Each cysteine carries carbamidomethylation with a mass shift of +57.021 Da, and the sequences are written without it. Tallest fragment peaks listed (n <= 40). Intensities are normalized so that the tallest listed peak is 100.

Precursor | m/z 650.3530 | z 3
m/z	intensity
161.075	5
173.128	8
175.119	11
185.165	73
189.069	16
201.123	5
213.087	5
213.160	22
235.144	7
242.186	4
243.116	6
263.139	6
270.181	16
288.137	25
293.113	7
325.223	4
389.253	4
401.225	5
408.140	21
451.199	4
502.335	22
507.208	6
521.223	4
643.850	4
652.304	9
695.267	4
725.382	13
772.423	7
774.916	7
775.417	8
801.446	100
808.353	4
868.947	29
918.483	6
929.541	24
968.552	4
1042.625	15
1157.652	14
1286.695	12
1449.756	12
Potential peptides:
* IVGMVYEDLKPSDILTR [confident, 99%]
Modified residues: none
Chemical formula: C87H145N21O27S
Theoretical neutral mass: 1948.0339 Da
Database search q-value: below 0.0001
From protein: Dihydroxy-acid dehydratase, putative (SPO2410, Q5LQS8)
Organism: Ruegeria pomeroyi
Measured neutral mass: 1948.037 Da
Explained peaks:
mz,ion
801.446,y7
185.165,a2
868.947,y15 2+
288.137,internal VGM
929.541,y8
213.160,b2
502.335,y4
408.140,internal YED
189.069,internal GM
270.181,b3
1042.625,y9
1157.652,y10
725.382,y12 2+
1286.695,y11
1449.756,y12
175.119,y1
775.417,y13 2+ isotope
774.916,y13 2+
293.113,internal YE
235.144,internal VY-CO
918.483,y16 2+
507.208,internal VYED
263.139,internal VY
161.075,internal GM-CO
401.225,b4
643.850,y11 2+
389.253,y3
451.199,internal GMVY
521.223,internal YEDL
242.186,a3

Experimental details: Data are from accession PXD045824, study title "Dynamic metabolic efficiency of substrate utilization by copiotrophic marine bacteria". The study covers Alteromonas macleodii and Ruegeria pomeroyi DSS-3. Recorded for this sample: strain: DSS-3; material: cells; medium: glucose + acetate. Cleaved with trypsin. Instrument | Orbitrap Fusion.